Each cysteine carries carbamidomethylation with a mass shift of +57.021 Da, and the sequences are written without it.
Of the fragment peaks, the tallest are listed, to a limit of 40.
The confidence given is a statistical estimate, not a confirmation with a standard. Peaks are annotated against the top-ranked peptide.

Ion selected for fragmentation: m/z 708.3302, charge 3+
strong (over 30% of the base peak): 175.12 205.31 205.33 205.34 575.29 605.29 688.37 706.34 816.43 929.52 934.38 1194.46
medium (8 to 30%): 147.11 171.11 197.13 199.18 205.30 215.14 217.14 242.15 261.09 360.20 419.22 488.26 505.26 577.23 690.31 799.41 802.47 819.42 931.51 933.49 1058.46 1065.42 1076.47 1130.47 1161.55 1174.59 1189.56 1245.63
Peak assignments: y1 +R (175.12); y3 +AN (360.20); y4 +Q (488.26); y5 +S (575.29); y6 +L (688.37); y7 +Q (816.43); y8 +I (929.52); b5 (577.23); b6 +L (690.31); b8 +N(deam)E (934.38); b9 +M (1065.42); b10 +E (1194.46); y7-NH3 (799.41); b10-CH4SO (1130.47); int. IQ (242.15); int. EM (261.09)
Best candidate: KM(ox)EGDLN(deam)EMEIQLSQANR
Reliability: highly likely
Also possible: none
Mods: oxidation on M2 and deamidation on N7 | Elemental formula: C85H143N25O34S2 | Bond coverage: 11 of 17 | Neutral mass: 2121.969 Da | Order not shown by the fragments: K1-D5, N7-E8, A16-N17

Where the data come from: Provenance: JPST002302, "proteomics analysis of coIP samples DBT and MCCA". Organism(s): Mus musculus. Recorded for this sample: genotype: wild type; treatment: IgG control pull-down. Proteins were subjected to digestion with trypsin. Fragmentation by HCD; spectra measured on Q Exactive.